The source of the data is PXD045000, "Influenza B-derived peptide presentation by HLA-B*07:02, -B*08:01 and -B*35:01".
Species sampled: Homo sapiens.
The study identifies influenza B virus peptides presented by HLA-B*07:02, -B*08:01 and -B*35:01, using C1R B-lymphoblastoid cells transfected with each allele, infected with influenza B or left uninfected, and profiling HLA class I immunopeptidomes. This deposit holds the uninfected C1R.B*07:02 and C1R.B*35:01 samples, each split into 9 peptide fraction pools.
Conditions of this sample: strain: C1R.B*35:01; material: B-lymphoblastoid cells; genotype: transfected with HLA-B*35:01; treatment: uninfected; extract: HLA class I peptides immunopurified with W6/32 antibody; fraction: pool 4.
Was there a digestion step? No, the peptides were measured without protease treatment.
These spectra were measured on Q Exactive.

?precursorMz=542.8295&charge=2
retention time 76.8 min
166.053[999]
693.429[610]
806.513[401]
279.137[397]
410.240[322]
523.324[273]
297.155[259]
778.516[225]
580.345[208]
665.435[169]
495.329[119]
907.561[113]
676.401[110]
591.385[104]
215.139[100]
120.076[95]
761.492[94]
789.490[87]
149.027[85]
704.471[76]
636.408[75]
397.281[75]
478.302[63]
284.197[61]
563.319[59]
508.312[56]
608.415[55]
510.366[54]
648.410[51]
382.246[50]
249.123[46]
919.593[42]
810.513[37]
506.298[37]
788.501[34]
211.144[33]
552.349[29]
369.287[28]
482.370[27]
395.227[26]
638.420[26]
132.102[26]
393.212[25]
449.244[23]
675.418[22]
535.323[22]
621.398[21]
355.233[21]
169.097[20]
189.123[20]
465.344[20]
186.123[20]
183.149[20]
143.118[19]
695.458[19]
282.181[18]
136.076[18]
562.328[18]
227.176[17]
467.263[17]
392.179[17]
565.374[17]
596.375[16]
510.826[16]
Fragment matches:
  166.053 y1
  693.429 b7
  806.513 b8
  279.137 y2
  410.240 b4
  523.324 b5
  297.155 int PAQ
  778.516 a8
  580.345 int PAQLLG
  665.435 a7
  495.329 a5
  907.561 y9-CH4SO
  676.401 b7-NH3
  215.139 y2-CH4SO
  789.490 b8-NH3
  636.408 b6
  397.281 int LLGL
  284.197 int LLG
  608.415 a6
  382.246 a4
  919.593 b9
  810.513 y8-CH4SO
  506.298 b5-NH3
  788.501 b8-H2O
  211.144 b2
  393.212 b4-NH3
  449.244 y4
  355.233 int QLL
  169.097 int PA
  183.149 a2
  282.181 b3
  562.328 y5
  227.176 int LL
  510.826 precursor-CH4SO²⁺
Assignment: LPAQLLGLLM(ox) (confidence 80%); alternatively PAQLLGLLM(ox)L (confidence 15%)
Another sequence also explains some of the peaks.